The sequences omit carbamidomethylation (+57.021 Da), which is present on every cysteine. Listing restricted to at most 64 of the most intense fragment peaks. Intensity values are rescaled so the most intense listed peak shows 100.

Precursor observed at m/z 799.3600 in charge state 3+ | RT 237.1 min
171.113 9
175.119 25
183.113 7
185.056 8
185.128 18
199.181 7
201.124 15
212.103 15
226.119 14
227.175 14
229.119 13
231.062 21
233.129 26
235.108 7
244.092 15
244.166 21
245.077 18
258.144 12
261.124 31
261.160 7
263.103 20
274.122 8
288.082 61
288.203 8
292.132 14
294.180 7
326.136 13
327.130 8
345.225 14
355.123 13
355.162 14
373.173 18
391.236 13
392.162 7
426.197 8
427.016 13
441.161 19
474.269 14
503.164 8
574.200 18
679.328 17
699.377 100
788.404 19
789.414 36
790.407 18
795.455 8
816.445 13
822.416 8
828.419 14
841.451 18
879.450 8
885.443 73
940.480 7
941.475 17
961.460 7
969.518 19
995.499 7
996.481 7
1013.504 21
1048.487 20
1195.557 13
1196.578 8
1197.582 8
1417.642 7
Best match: EDVDFLPYMSWQGEPQEAVR 90%
PTMs: none; Molecular formula: C107H154N26O35S; Calculated monoisotopic mass: 2395.0791 Da; Share of listed intensity explained: 34%; Protein: Protein mono-ADP-ribosyltransferase PARP4 (PARP4, Q9UKK3); Position in protein: 1201-1220; Taxon: Homo sapiens; Measured neutral mass: 2395.058 Da; Residues the ladder does not order: E1-D2, V3-Y8, M9-W11, P15-Q16, A18-V19
Ion assignments: 699.377: y6, 885.443: y8, 175.119: y1, 1013.504: y9, 441.161: b4-H2O, 245.077: b2, 345.225: y3, 355.162: internal EPQ, 474.269: y4, 828.419: y7, 326.136: b3-H2O, 426.197: internal PQEA, 392.162: internal PYM, 1417.642: y12, 995.499: y9-H2O, 996.481: y9-NH3

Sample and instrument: The material is from Homo sapiens. The protease used was trypsin. Spectra were acquired by HCD fragmentation.